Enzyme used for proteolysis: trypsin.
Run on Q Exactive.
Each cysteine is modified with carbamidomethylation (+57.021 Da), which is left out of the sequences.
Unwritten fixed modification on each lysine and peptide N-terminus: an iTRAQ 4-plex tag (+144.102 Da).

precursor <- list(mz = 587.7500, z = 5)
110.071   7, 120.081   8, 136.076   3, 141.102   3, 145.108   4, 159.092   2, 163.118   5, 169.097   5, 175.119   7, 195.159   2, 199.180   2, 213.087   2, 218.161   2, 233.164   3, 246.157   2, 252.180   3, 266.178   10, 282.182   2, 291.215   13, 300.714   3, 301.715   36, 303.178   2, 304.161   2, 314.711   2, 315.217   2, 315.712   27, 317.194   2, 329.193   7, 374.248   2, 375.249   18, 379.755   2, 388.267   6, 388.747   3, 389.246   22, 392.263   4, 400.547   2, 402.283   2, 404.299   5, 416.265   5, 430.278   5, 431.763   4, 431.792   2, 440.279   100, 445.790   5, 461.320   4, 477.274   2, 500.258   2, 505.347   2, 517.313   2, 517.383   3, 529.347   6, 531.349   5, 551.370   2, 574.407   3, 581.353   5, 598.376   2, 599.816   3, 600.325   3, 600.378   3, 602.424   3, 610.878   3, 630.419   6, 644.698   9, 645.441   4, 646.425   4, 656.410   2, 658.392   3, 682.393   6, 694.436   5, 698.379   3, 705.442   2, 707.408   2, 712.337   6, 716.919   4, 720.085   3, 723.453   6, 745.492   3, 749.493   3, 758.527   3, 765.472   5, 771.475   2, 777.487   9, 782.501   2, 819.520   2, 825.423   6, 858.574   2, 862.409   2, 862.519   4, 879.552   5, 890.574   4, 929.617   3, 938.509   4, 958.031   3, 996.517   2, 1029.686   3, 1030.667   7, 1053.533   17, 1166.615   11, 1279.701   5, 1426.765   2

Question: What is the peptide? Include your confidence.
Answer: KNVFIIGATNRPDIIDPAILRPGR
Conf.: 99%

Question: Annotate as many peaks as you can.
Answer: 120.081: imm(F), 141.102: int(PA-CO), 145.108: cleaved tag, 169.097: int(PA), 175.119: y1, 213.087: int(PD), 266.178: b2 2+, 282.182: int(PAI), 315.712: b3 2+, 329.193: y3, 389.246: b4 2+, 431.763: y8-NH3 2+, 440.279: y8 2+, 445.790: b5 2+, 531.349: b2, 551.370: int(PAILR), 581.353: y5-NH3, 598.376: y5, 602.424: a3, 610.878: y11 2+, 630.419: b3, 644.698: y18 3+, 682.393: y19 3+, 694.436: y6-NH3, 716.919: y13 2+, 720.085: y20 3+, 749.493: a4, 765.472: y7-NH3, 777.487: b4, 782.501: y7, 862.519: y8-NH3, 879.552: y8, 890.574: b5, 958.031: y18-NH3 2+

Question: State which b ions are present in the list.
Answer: b2, b3, b4 and b5.

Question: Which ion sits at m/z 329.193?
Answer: mz=329.193; ion=y3; description=the last 3 residues (PGR), charge 1+

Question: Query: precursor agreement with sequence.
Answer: Error in ppm: -1.2 (calculated m/z 587.7507).

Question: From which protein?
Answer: Transitional endoplasmic reticulum ATPase (Vcp, Q01853), residues 615 to 638.